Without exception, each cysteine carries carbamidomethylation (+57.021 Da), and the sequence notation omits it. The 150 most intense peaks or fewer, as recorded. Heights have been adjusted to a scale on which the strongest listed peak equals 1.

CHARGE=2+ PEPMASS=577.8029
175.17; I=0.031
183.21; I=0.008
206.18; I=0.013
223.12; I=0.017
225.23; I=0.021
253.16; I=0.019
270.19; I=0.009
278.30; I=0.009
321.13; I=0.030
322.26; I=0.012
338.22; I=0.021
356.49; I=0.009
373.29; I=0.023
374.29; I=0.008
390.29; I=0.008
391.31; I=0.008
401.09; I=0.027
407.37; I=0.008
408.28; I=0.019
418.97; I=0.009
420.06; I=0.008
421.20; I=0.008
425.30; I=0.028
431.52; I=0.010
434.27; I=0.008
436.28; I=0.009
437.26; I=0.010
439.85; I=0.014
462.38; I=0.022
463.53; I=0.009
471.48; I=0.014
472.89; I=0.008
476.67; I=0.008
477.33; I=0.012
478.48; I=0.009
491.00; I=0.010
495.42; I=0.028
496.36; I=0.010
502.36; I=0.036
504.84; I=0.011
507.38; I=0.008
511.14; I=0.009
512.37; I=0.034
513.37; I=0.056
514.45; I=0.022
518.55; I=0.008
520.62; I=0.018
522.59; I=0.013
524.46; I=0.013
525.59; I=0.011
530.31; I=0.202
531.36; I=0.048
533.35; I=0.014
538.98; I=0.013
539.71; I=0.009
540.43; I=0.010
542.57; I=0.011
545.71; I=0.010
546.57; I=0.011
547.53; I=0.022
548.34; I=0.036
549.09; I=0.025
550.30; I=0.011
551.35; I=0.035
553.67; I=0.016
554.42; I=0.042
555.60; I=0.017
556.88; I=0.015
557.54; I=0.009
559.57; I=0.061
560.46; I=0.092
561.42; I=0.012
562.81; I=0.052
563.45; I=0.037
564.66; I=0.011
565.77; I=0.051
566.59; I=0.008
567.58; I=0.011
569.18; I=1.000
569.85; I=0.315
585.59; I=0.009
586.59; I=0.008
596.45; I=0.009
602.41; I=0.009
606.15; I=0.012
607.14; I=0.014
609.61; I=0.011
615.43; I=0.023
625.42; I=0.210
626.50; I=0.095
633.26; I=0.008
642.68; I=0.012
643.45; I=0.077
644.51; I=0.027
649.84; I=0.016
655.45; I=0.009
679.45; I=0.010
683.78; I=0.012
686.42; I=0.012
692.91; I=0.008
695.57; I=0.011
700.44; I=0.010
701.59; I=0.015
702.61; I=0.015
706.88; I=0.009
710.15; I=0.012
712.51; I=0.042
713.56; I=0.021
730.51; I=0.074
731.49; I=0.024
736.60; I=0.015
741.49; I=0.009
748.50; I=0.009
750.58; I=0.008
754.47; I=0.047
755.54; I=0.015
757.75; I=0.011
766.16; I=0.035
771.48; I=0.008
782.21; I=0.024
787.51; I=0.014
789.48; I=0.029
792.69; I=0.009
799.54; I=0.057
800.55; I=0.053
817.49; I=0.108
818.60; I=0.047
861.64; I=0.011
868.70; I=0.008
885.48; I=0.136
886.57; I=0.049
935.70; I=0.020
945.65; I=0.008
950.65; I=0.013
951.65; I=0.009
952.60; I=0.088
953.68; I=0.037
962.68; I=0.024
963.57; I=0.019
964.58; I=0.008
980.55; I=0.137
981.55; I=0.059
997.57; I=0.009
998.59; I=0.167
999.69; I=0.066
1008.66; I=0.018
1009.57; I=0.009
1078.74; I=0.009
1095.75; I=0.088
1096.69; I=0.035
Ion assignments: 175.17 is y1, 338.22 is y2, 425.30 is y3, 625.42 is y5, 754.47 is y6, 885.48 is y7, 998.59 is y8, 530.31 is b4, 643.45 is b5, 730.51 is b6, 817.49 is b7, 980.55 is b8, 321.13 is y2-NH3, 513.37 is b4-NH3, 712.51 is b6-H2O, 799.54 is b7-H2O, 373.29 is a3, 502.36 is a4, 615.43 is a5, 789.48 is a7, 952.60 is a8, 569.18 is precursor-H2O 2+, 514.45 is b4-NH3 13C, 531.36 is b4 13C, 626.50 is y5 13C, 644.51 is b5 13C, 731.49 is b6 13C, 755.54 is y6 13C, 818.60 is b7 13C, 886.57 is y7 13C, 999.69 is y8 13C
Possible identities: {"RLMEISSYR": 0.99}
PTMs: none
Chemical formula: C49H83N15O15S
Calculated monoisotopic mass: 1153.5914 Da
Intensity explained: 57%
Backbone bonds with an ion: 8 of 8
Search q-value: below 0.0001
Source protein: Small ribosomal subunit protein uS13 (rpsM, A6QJ68)
Residues: 79-87
Taxon: Staphylococcus aureus

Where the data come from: Sample origin: Staphylococcus aureus subsp. aureus str. Newman. The protein sample was treated with trypsin for digestion. Fragmentation | CID. The fragment scans are low resolution (about ±0.5 m/z).